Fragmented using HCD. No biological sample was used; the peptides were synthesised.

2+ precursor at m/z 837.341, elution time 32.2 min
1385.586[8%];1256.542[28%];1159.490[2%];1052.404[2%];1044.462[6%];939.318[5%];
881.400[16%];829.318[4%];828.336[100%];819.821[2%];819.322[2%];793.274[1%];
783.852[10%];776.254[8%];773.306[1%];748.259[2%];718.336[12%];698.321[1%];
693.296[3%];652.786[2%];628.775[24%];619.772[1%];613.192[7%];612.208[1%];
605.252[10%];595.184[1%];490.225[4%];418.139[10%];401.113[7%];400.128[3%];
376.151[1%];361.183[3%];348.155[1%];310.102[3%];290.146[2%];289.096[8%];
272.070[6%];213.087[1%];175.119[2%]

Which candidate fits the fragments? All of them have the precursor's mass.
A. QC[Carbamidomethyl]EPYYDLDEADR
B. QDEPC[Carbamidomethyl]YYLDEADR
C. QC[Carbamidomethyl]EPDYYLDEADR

C
Per candidate, the matched b and y ions number 14 for A, 10 for B and 17 for C.

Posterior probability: 99%
Assigned peaks: 175.119: y1, 213.087: int PD, 272.070: b2-17, 289.096: b2, 290.146: y2, 361.183: y3, 376.151: int PDY, 400.128: b3-18, 401.113: b3-17, 418.139: b3, 490.225: y4, 605.252: y5, 612.208: b5-18, 613.192: b5-17, 619.772: y10-18^2+, 628.775: y10^2+, 693.296: y11^2+, 718.336: y6, 773.306: y12^2+, 776.254: b6-17, 793.274: b6, 828.336: p-18^2+, 881.400: y7, 939.318: b7-17, 1044.462: y8, 1052.404: b8-17, 1159.490: y9, 1256.542: y10, 1385.586: y11